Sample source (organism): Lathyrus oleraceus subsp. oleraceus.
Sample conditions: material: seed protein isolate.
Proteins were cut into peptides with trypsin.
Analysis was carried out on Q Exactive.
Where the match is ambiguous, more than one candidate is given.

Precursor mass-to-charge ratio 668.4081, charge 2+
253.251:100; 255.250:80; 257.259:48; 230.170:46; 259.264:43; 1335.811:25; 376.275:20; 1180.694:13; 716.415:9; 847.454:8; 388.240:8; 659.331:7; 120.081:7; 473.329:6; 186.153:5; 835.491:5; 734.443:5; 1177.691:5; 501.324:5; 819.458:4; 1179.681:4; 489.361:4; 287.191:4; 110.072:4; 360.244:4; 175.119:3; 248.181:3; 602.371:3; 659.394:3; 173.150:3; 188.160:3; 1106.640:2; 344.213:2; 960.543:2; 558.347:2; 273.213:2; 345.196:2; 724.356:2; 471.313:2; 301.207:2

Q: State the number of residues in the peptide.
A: Residues: 9.

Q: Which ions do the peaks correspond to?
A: 230.170 [whole tag]; 287.191 [b1]; 360.244 [a2]; 376.275 [y1]; 388.240 [b2]; 473.329 [a3]; 489.361 [y2]; 501.324 [b3]; 602.371 [b4]; 659.394 [b5]; 716.415 [b6]; 734.443 [y5]; 819.458 [a7]; 835.491 [y6]; 847.454 [b7]; 960.543 [b8]; 1335.811 [prec]

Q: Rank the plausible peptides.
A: [TMT6plex]-GTLTGGMIK[TMT6plex] (0.99)

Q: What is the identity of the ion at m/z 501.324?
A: m/z 501.324 is labelled b3, which refers to the first 3 residues (GTL), charge 1+.